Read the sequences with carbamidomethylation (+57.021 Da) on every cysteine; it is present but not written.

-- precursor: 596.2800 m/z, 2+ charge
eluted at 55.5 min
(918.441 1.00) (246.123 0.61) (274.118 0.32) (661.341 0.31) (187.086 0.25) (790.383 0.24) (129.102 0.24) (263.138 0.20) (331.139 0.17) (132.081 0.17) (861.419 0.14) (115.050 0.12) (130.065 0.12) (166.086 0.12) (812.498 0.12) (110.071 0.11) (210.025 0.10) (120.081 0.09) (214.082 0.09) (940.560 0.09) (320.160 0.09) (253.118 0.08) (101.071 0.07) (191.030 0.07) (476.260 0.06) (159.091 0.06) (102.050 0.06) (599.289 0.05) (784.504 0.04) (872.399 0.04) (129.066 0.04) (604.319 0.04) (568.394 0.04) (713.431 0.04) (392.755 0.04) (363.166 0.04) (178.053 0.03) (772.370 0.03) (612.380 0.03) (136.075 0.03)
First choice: SWGAEGQRPGF (high)
Modified residues: none | Elemental formula: C53H74N16O16 | Error: -1.2 ppm | Intensity explained: 61% | Protein: Myelin basic protein (MBP, P02686) | Organism: Homo sapiens | Precursor neutral mass: 1190.545 Da | Order taken from the database: S1-W2, P9-G10
Assigned peaks:
101.071	Imm-Q
120.081	Imm-F
129.066	int. GA
159.091	Imm-W
166.086	y_1
246.123	a_2
274.118	b_2
320.160	y_3
331.139	b_3
476.260	y_4
604.319	y_5
661.341	y_6
772.370	y_7-H2O
790.383	y_7
861.419	y_8
872.399	b_8
918.441	y_9

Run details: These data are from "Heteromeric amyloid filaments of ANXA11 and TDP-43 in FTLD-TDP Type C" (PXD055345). The biological material was derived from Homo sapiens. Conditions of this sample: material: prefrontal cortex, sarkosyl-insoluble filament extract; clinical group: FTLD-TDP type C; extract: sarkosyl-insoluble, chymotrypsin digest; fraction: 3. The sample was digested using chymotrypsin. Tandem mass spectra were obtained on Q Exactive Plus by means of HCD fragmentation.